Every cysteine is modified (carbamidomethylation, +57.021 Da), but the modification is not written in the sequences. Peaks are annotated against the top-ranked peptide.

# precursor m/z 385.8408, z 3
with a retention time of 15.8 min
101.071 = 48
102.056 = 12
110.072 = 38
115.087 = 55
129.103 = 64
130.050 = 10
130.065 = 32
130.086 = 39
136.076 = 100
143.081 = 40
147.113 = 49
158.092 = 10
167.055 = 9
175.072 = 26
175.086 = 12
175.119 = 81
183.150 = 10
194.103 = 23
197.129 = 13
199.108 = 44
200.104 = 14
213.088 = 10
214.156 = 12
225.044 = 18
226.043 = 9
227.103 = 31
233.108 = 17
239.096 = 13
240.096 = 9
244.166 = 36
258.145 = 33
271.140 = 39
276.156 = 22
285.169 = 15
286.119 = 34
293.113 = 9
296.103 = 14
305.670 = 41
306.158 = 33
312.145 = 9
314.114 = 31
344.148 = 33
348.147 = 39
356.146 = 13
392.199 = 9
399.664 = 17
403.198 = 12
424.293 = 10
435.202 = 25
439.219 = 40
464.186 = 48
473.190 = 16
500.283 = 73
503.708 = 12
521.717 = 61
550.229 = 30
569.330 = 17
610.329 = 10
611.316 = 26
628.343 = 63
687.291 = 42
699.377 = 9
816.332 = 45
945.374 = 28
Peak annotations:
102.056  E immonium
110.072  H immonium
158.092  y1-NH3
175.119  y1
183.150  a2
306.158  y2
344.148  y5(2+)
348.147  y8(3+)
356.146  int(PEE)
399.664  y6-H2O(2+)
435.202  y3
464.186  y7-H2O(2+)
473.190  y7(2+)
521.717  y8(2+)
550.229  y4
687.291  y5
816.332  y6
945.374  y7
Peptide matches:
#1 LPEEHDEMR (0.99)
Monoisotopic mass: 1154.5026 Da
Mass error: -1.8 ppm
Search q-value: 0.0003
Protein's organism: Mycobacterium tuberculosis

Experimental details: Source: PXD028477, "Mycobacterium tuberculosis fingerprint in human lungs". Organisms in this study: Homo sapiens and Mycobacterium tuberculosis H37Rv. Sample conditions: material: exhaled breath condensate; extract: total protein, trypsin digest. The proteins were cleaved with trypsin. Acquisition was done on Q Exactive HF-X.